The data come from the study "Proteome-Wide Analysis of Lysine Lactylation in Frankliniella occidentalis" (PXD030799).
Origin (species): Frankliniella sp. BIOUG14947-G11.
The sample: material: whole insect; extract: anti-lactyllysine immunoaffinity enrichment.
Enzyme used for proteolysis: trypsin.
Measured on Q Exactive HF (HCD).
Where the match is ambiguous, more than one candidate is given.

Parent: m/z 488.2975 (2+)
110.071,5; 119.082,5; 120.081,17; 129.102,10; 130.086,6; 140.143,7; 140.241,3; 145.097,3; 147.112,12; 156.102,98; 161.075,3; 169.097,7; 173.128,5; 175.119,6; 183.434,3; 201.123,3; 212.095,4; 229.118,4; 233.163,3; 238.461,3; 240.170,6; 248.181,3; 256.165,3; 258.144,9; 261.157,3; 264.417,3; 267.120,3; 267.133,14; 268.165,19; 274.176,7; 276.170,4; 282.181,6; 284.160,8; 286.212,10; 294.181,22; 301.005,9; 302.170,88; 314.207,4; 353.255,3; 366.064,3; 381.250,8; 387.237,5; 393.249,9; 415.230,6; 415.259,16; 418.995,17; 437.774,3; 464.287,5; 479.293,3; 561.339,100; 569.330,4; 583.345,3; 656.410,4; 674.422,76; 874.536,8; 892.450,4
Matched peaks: F immonium 120.081; y1-H2O 129.102; y1-NH3 130.086; y1 147.112; int PA 169.097; int PAV 268.165; a2 274.176; y2-H2O 276.170; int IPA 282.181; b2-H2O 284.160; int K[Lactyl]I-CO 286.212; y2 294.181; b2 302.170; int K[Lactyl]I 314.207; int IPAV 381.250; y3 393.249; b3 415.259; y7++ 437.774; y4 464.287; precursor-H2O++ 479.293; y5 561.339; b5 583.345; y6 674.422; y7 874.536
Peptide call: TK[Lactyl]IPAVFK
Reliability: fairly high, 90%
Chemical formula: C47H78N10O12
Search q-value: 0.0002
Measured neutral mass: 974.580 Da